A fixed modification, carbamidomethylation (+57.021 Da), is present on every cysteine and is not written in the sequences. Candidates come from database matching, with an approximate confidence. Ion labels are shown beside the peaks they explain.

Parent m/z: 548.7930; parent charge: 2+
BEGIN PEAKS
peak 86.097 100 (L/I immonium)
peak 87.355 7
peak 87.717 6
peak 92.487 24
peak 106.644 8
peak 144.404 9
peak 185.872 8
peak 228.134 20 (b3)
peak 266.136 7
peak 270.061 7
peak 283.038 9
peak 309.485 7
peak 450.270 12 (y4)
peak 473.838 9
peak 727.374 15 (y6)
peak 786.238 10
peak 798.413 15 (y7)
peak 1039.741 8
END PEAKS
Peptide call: GGIAAYNFGVK
Confidence in the match: 0.90
Elemental formula: C51H77N13O14 | Mass error: +0.1 ppm | Intensity explained: 58% | Backbone bonds with an ion: 4 of 10 | Observed mass: 1095.571 Da | Stretches of unproven order: G1-I3, Y6-N7, F8-K11

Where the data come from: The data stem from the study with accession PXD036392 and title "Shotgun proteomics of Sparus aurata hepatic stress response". The sample under study is from Sparus aurata. For digestion, trypsin was used. Instrument for these spectra: Q Exactive.